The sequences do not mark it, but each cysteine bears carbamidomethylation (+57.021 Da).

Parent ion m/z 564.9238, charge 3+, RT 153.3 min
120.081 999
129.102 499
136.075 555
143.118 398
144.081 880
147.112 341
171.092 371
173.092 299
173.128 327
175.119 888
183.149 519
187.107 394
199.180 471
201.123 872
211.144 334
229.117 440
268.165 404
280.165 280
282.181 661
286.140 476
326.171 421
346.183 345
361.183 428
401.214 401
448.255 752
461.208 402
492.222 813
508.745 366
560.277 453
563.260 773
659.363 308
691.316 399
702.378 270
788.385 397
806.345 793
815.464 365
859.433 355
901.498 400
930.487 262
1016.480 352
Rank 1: STMDELPIDQAMADR
Confidence: secure, 99%
PTMs: none
Elemental formula: C68H113N19O27S2
Calculated mass: 1691.7495 Da
Precursor mass error: +0.1 ppm
Matched intensity: 27%
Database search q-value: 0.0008
Observed mass: 1691.750 Da
What each peak is: y_1 (175.12), internal PID (326.17), y_3 (361.18), y_4 (492.22), y_9++ (508.75), y_5 (563.26), y_6 (691.32), y_7 (806.35), y_9 (1016.48)

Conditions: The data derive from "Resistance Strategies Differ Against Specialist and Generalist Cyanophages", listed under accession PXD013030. Recorded for this sample: organism: Synechococcus; treatment: cyanophage infection. The peptides result from digestion with trypsin. Fragmentation: HCD; instrument: Q Exactive.